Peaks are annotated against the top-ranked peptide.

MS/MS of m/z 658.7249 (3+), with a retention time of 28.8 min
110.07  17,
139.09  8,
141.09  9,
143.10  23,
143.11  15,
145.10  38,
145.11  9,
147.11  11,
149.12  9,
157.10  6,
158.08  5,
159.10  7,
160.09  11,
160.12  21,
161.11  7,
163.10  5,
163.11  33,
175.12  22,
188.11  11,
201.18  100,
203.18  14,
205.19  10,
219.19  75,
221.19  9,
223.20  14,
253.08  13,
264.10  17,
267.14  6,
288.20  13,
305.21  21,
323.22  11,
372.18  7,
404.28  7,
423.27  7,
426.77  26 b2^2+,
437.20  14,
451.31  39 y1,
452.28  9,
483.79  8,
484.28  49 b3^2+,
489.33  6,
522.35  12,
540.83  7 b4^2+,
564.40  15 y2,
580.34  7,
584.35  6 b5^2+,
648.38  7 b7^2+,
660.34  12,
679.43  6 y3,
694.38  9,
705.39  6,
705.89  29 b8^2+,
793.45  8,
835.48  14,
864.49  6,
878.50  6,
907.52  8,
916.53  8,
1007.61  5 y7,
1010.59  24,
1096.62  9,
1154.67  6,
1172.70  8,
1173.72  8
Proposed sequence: (itraq8)-K(itraq8)DDLSGADIK(itraq8)
Confidence: 99%
PTMs: an iTRAQ 8-plex tag on the N-terminus, an iTRAQ 8-plex tag on K1 and an iTRAQ 8-plex tag on K10; Mass error: -1.7 ppm; Share of listed intensity explained: 20%; Cleavages seen: 7 of 9; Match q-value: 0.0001; Protein: 26S protease regulatory subunit 4 (C7M84_023157, A0A3R7NCQ6); Location: 348-357; Taxon: Penaeus vannamei; Observed mass: 1973.153 Da; Termini: one end was not made by the enzyme; Order not fixed by the main ion series: K1-D2, G6-A7

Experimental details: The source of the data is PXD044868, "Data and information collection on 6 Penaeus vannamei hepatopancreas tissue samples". The biological material was derived from Penaeus vannamei. The sample: material: hepatopancreas; treatment: white spot syndrome virus infection; time: 12 h post infection. Proteins were digested with trypsin. These spectra were measured on Q Exactive HF.